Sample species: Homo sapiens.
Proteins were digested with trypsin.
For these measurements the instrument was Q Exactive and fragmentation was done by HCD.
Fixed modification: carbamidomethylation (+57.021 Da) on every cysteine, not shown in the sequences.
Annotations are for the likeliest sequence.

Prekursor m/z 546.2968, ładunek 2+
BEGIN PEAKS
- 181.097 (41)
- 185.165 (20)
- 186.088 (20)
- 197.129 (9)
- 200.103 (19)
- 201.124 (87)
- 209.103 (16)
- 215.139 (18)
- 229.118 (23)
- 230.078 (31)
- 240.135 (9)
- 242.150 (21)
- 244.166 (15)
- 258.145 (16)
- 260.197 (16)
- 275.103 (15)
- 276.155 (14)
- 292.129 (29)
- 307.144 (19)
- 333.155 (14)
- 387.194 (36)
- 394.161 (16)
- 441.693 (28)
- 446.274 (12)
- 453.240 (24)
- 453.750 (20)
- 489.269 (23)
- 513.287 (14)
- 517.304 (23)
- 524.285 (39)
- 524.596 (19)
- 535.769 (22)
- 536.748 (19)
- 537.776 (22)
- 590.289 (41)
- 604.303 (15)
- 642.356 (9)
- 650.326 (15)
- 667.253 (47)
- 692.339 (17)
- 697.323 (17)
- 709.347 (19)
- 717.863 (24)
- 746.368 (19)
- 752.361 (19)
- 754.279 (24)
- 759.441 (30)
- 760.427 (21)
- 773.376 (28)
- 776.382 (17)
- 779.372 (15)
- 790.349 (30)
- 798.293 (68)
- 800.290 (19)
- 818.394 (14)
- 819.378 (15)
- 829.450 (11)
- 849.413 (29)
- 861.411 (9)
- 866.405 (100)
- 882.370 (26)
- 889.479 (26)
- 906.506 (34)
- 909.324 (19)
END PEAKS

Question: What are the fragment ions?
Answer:
276.155,y2 +EK
517.304,y4 +LQ
759.441,y6 +NK
906.506,y7 +F
453.750,y7 2+
489.269,y8 2+ +A
186.088,b2 +NA
333.155,b3 +F
258.145,y2-H2O
387.194,y3-NH3
889.479,y7-NH3
537.776,parent-NH3 2+

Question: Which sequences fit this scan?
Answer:
1. NAFNKLQEK: probable, 95%

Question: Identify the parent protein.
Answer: Interleukin-10 (IL10, P22301), residues 144 to 152.

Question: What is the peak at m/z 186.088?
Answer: m/z 186.088 = b2; the first 2 residues (NA), charge 1+.